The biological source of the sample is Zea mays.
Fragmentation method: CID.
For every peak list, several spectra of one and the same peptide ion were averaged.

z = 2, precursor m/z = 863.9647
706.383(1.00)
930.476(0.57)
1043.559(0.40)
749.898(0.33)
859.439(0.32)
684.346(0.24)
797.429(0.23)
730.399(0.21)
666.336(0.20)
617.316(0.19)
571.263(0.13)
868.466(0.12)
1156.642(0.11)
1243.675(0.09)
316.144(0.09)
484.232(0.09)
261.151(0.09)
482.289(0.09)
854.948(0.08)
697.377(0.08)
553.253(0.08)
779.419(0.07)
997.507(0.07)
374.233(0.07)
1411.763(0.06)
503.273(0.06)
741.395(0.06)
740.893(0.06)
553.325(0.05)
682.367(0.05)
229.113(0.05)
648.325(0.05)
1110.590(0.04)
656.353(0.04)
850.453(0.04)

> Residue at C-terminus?
K, that is, lysine.

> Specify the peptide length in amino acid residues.
17 amino acid residues.

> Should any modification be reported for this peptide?
None.

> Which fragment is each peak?
- 229.11: b2
- 261.15: y3
- 316.14: b3
- 374.23: y4
- 482.29: PASLL internal
- 484.23: b5
- 503.27: y5
- 553.25: b6-H2O
- 553.33: PASLLA internal
- 571.26: b6
- 617.32: y6
- 656.35: a7
- 666.34: b7-H2O
- 684.35: b7
- 697.38: y14-H2O++
- 706.38: y14++
- 730.40: y7
- 740.89: y15-H2O++
- 741.40: y15-H2O++ isotope
- 749.90: y15++
- 779.42: b8-H2O
- 797.43: b8
- 850.45: b9-H2O
- 854.95: p-H2O++
- 859.44: y8
- 868.47: b9
- 930.48: y9
- 997.51: b10
- 1043.56: y10
- 1110.59: b11
- 1156.64: y11
- 1243.68: y12
- 1411.76: y14

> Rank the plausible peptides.
  DLSPASLLAELNEIGGK (confidence 0.99)